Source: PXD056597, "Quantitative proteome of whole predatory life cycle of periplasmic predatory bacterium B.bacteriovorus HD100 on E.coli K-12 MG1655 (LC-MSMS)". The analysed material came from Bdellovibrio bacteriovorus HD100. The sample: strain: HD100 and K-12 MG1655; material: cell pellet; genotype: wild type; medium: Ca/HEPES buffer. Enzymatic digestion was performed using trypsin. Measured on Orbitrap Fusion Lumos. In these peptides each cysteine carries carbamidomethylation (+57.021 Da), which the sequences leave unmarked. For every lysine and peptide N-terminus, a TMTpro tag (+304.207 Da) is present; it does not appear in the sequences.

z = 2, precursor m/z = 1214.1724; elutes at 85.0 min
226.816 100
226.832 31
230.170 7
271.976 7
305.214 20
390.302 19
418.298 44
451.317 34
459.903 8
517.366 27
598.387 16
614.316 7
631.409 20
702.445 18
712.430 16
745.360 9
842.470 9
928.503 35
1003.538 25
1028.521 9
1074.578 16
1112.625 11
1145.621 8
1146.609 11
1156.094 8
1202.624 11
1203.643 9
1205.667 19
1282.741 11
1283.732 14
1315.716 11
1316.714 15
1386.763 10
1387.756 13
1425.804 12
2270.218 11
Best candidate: IVNAADDAAGLAISENFK - near certain
Theoretical neutral mass: 2426.3302 Da
Bonds covered: 14 of 17
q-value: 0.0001
Measured neutral mass: 2426.330 Da
Order taken from the database: A5-D7, S14-E15
Peak annotations:
226.816 100 ?
226.832 31 ?
230.170 7 ?
271.976 7 ?
305.214 20 whole tag
390.302 19 a1
418.298 44 b1
451.317 34 y1
459.903 8 ?
517.366 27 b2
598.387 16 y2
614.316 7 ?
631.409 20 b3
702.445 18 b4
712.430 16 y3
745.360 9 ?
842.470 9 ?
928.503 35 y5
1003.538 25 b7
1028.521 9 ?
1074.578 16 b8
1112.625 11 y7
1145.621 8 ?
1146.609 11 ?
1156.094 8 ?
1202.624 11 b10
1203.643 9 ?
1205.667 19 precursor-NH3^2
1282.741 11 y9
1283.732 14 ?
1315.716 11 b11
1316.714 15 b11 iso1
1386.763 10 b12
1387.756 13 b12 iso1
1425.804 12 ?
2270.218 11 ?